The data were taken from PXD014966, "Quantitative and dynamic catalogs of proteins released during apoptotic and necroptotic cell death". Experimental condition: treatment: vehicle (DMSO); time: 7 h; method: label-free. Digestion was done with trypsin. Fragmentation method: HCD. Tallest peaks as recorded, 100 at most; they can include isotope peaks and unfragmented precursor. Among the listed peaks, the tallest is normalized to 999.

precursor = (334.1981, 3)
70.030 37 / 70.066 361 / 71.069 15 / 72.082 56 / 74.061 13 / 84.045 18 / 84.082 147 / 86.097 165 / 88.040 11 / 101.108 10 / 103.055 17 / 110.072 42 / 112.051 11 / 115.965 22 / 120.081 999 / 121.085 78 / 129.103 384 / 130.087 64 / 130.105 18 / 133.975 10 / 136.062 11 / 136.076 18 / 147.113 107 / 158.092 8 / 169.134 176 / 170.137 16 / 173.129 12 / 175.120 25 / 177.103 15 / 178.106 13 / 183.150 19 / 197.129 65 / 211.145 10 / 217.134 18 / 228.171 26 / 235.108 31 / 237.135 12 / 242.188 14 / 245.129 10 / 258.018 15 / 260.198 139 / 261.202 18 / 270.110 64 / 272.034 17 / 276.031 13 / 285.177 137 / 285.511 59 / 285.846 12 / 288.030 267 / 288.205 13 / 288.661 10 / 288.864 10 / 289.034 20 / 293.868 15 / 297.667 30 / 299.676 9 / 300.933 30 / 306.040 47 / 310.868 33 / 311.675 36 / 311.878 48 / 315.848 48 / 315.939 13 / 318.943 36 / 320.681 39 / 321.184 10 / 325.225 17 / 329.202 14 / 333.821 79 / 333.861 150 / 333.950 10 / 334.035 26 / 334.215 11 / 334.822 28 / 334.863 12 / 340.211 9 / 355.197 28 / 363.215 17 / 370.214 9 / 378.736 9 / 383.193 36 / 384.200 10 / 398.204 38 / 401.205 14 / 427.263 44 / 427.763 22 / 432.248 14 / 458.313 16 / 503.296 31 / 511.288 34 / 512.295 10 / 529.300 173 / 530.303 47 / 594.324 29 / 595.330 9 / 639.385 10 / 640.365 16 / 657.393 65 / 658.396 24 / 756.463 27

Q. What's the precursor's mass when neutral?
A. It comes to 999.572 Da, via (m/z − 1.00728) × 3.

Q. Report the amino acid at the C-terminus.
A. Lysine [K].

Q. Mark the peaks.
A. 70.066: imm(P), 71.069: imm(P) isotope, 72.082: imm(V), 74.061: y(1)++, 84.082: imm(K-NH3), 86.097: imm(L/I), 88.040: imm(D), 101.108: imm(K), 120.081: imm(F), 121.085: imm(F) isotope, 129.103: y(1)-H2O, 130.087: y(1)-NH3, 130.105: y(1)-H2O isotope, 147.113: y(1), 169.134: int(PV-CO), 170.137: int(PV-CO) isotope, 197.129: int(PV), 217.134: a(2), 228.171: int(VK), 242.188: y(2)-H2O, 245.129: b(2), 260.198: y(2), 261.202: y(2) isotope, 270.110: int(PGD), 285.177: b(5)++, 325.225: int(PVK), 329.202: y(6)++, 378.736: y(7)++, 383.193: int(PGDL), 384.200: int(PGDL) isotope, 398.204: int(KPGD), 427.263: y(8)++, 427.763: y(8)++ isotope, 432.248: y(4), 511.288: y(5)-H2O, 512.295: y(5)-H2O isotope, 529.300: y(5), 530.303: y(5) isotope, 594.324: int(PVKPGD), 595.330: int(PVKPGD) isotope, 639.385: y(6)-H2O, 640.365: y(6)-NH3, 657.393: y(6), 658.396: y(6) isotope, 756.463: y(7)

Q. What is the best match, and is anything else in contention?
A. FPVKPGDLK, 99%